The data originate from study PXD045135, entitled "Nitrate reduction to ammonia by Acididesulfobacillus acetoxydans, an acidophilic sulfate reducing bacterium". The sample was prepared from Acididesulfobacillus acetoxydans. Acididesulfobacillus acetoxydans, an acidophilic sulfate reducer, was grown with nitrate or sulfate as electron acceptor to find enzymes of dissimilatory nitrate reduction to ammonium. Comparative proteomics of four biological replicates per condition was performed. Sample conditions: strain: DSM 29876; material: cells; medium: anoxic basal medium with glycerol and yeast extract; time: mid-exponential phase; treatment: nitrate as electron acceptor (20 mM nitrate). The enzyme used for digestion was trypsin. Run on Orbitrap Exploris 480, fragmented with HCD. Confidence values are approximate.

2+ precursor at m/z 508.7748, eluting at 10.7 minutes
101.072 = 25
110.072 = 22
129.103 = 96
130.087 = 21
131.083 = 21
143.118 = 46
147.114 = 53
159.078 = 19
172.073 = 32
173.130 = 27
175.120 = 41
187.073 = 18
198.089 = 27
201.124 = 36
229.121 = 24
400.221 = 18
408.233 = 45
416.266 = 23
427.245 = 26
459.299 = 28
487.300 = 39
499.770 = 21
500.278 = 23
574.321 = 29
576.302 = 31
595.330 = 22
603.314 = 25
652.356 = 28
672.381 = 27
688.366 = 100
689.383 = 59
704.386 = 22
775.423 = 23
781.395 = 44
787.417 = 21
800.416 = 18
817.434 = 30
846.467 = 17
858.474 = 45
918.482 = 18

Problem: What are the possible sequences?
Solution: GTGINDGALAK, 99%

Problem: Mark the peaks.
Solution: y1 +K = 147.114; y5 = 459.299; y6 +D = 574.321; y7 +N = 688.366; y9 +GI = 858.474; b2 +GT = 159.078; y1-H2O = 129.103; y1-NH3 = 130.087; y2-NH3 = 201.124; b3-H2O = 198.089; b9-H2O = 781.395; a2 = 131.083; prec-H2O++ = 499.770
Likely also present: RAQAPAGEAGQAAGRI/3 at m/z 508.61, with y4 = 416.266; b4 = 427.245; y5 = 487.300; b7 = 652.356; y7 = 672.381